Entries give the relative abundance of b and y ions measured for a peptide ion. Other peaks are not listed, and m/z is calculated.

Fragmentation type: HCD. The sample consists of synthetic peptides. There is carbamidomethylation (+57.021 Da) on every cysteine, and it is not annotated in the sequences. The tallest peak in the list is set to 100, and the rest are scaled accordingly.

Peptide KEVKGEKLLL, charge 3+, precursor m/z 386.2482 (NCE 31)
132.102 100 y1+
245.186 22 y2+
258.145 9 b2+
357.213 17 b3+
400.237 11 b7++
400.766 7 y7++
450.300 2 y8++
456.779 17 b8++
485.308 6 b4+
486.365 7 y4+
514.821 6 y9++
542.330 13 b5+
671.372 22 b6+
672.429 13 y6+
799.467 9 b7+
800.524 9 y7+
912.551 7 b8+

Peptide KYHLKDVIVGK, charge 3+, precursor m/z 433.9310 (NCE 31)
147.113 74 y1+
204.134 100 y2+
208.647 5 y4++
258.181 5 y5++
271.658 2 b4++
292.166 7 b2+
303.203 74 y3+
335.705 14 b5++
379.742 14 y7++
393.219 16 b6++
416.287 47 y4+
429.224 21 b3+
436.284 9 y8++
442.753 28 b7++
499.295 19 b8++
504.814 37 y9++
515.355 23 y5+
542.309 19 b4+
548.829 5 b9++
577.340 9 b10++
586.345 53 y10++
630.382 53 y6+
758.477 19 y7+
785.430 5 b6+
871.561 14 y8+
884.499 9 b7+
997.583 5 b8+

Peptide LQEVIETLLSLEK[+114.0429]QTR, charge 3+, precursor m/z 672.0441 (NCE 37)
175.119 13 y1+
242.150 39 b2+
276.167 7 y2+
371.193 20 b3+
404.225 13 y3+
470.261 8 b4+
488.265 2 y7++
583.345 3 b5+
646.363 31 y4+
712.388 4 b6+
775.406 41 y5+
813.435 4 b7+
888.490 28 y6+
975.522 100 y7+
1088.606 48 y8+
1201.690 17 y9+
1302.738 16 y10+
1431.780 11 y11+
1544.864 4 y12+

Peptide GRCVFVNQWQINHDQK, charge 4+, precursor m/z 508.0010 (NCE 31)
147.113 38 y1+
275.171 26 y2+
310.652 10 b5++
374.160 18 b3+
390.198 11 y3+
473.229 63 b4+
527.257 14 y4+
534.765 16 y8++
620.297 100 b5+
638.306 11 b10++
641.300 27 y5+
655.815 38 y10++
705.350 19 y11++
719.366 22 b6+
754.384 28 y6+
833.409 5 b7+
882.443 15 y7+
1068.522 15 y8+